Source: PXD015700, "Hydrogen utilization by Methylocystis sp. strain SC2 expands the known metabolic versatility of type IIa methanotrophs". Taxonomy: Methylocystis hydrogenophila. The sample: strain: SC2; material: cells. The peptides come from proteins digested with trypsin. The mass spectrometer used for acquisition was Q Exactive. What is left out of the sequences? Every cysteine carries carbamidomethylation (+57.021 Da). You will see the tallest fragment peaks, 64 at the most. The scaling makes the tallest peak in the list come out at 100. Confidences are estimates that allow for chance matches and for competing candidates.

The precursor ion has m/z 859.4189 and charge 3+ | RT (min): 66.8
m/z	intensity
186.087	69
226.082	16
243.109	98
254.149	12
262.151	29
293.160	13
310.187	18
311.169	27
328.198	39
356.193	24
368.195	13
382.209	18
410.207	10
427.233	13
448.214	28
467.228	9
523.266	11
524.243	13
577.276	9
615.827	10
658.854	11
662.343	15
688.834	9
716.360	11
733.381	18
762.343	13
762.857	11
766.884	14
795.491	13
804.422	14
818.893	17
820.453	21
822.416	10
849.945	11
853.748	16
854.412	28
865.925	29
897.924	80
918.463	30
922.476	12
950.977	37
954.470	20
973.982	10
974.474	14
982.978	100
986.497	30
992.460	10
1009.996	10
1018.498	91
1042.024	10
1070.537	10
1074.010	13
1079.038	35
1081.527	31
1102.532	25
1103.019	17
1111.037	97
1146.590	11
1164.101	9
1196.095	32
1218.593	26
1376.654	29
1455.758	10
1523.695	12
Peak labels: 448.21 y4, 662.34 y6, 733.38 y7, 804.42 y8, 918.46 y9, 1081.53 y10, 1218.59 y11, 1376.65 y13, 688.83 y13^2, 1523.70 y14, 762.34 y14^2, 818.89 y15^2, 854.41 y16^2, 897.92 y17^2, 954.47 y18^2, 982.98 y19^2, 1018.50 y20^2, 1111.04 y22^2, 1196.10 y24^2, 186.09 b2, 243.11 b3, 356.19 b4, 716.36 y7-NH3, 822.42 y16-CH4SO^2, 865.93 y17-CH4SO^2, 950.98 y19-CH4SO^2, 973.98 y19-H2O^2, 974.47 y19-NH3^2, 986.50 y20-CH4SO^2, 1074.01 y21-NH3^2, 1079.04 y22-CH4SO^2, 1102.53 y22-NH3^2, 226.08 b3-NH3, 523.27 b6-H2O, 524.24 b6-NH3, 922.48 b11-H2O, 328.20 a4, 853.75 precursor-NH3^3
First choice: GQGIGQAGISALM[Oxidation]GTHYNAATISADR
Chance of being right: 99%
Alternative assignments: none found
PTMs: oxidation on M13
Molecular formula: C107H174N34O38S
Precursor mass error: -3.9 ppm
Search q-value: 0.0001
Source protein: Lytic murein transglycosylase (EHO51_02125, A0A3G8M3B7)
Location: 45-70
Precursor neutral mass: 2575.235 Da
Order not fixed by the main ion series: G1-Q2, G5-Q6, G14-T15, T21-I22, S23-R26